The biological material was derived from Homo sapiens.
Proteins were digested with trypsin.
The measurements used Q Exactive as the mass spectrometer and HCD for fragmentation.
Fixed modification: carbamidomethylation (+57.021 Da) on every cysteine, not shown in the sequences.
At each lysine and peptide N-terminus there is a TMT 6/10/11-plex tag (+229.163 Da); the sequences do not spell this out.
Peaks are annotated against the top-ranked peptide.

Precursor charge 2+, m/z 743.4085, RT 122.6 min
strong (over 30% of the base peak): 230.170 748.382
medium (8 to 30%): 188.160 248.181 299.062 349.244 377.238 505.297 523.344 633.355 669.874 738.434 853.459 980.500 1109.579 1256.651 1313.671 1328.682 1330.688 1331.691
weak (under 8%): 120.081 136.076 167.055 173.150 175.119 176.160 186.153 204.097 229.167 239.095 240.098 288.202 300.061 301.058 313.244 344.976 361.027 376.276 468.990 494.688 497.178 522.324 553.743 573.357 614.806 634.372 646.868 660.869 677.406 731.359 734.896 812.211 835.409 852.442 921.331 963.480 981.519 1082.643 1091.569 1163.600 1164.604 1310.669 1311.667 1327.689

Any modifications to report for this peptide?
Nope.

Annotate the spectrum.
523.34 y2, 738.43 y4, 853.46 y5, 981.52 y6, 1109.58 y7, 377.24 b1, 505.30 b2, 633.36 b3, 748.38 b4, 835.41 b5, 963.48 b6, 660.87 b7^2, 634.37 y3-17, 1091.57 y7-18, 731.36 b4-17, 349.24 a1, 734.90 prec-17^2, 573.36 SQK internal, 120.08 F immonium, 230.17 intact tag

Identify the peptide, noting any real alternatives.
FQQDSQKF (almost certain)